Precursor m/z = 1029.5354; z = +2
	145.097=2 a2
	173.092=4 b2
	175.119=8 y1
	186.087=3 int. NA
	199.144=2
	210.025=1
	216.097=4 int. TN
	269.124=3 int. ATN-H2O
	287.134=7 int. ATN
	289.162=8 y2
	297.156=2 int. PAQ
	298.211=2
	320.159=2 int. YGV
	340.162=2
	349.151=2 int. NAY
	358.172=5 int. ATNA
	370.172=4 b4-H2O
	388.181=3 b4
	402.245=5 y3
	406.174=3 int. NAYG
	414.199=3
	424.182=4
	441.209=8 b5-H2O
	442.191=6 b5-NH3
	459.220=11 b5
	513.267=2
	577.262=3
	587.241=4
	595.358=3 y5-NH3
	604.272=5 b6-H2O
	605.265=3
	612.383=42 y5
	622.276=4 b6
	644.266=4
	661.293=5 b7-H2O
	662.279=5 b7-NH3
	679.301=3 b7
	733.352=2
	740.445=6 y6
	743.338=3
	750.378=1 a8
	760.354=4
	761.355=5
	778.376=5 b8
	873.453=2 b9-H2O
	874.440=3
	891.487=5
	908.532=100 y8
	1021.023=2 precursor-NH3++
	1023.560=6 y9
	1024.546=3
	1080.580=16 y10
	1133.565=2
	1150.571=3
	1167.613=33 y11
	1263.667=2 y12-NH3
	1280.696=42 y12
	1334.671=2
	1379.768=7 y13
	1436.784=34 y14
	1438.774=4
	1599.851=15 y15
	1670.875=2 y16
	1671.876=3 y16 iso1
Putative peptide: TATNAYGVLSGDPAQPLLNR
Probability: 95%
PTMs: none
Elemental formula: C89H144N26O30
Error: +1.0 ppm
Cleavages seen: 15 of 19
Measured neutral mass: 2057.056 Da
Order not shown by the fragments: T1-A2, T3-N4, P13-A14, P16-L17

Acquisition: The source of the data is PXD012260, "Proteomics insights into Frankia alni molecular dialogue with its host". The analysed material came from Frankia alni ACN14a. Conditions of this sample: strain: ACN14a. Protein cleavage by trypsin. For these measurements the instrument was Q Exactive.